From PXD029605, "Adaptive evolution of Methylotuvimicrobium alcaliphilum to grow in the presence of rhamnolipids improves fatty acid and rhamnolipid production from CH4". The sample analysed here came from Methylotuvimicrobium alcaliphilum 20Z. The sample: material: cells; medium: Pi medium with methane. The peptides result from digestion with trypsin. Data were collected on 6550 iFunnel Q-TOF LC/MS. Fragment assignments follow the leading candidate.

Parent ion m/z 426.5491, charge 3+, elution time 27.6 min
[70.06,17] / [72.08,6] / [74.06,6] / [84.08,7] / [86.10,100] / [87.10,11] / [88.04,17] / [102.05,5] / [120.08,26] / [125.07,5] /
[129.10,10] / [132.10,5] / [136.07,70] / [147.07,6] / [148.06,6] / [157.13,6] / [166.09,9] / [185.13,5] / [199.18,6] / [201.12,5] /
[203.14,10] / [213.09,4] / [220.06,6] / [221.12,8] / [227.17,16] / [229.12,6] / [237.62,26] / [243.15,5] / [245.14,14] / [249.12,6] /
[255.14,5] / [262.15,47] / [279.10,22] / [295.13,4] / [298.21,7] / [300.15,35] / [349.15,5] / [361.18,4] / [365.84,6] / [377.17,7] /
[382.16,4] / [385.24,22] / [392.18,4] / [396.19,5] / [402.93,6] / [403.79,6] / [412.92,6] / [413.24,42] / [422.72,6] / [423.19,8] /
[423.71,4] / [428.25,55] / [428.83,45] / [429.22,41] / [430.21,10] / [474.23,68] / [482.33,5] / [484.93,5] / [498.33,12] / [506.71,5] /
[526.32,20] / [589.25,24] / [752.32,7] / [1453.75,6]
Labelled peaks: 262.15 is y2, 377.17 is y3, 474.23 is y4, 237.62 is y4²⁺, 589.25 is y5, 295.13 is y5²⁺, 752.32 is y6, 185.13 is b2, 300.15 is b3, 413.24 is b4, 526.32 is b5, 157.13 is a2, 385.24 is a4, 498.33 is a5, 201.12 is internal DL-CO, 227.17 is internal LI, 229.12 is internal DL, 279.10 is internal YD, 392.18 is internal IYD, 70.06 is immonium P, 86.10 is immonium L/I, 88.04 is immonium D, 136.07 is immonium Y
ID: LADLIYDPDSR (prob. 0.99)
Precursor error: -3.5 ppm
Matched intensity: 59%
Bond coverage: 8 of 10
Taxon: Methylotuvimicrobium alcaliphilum
Neutral mass: 1276.625 Da
Order not fixed by the main ion series: L1-A2, S10-R11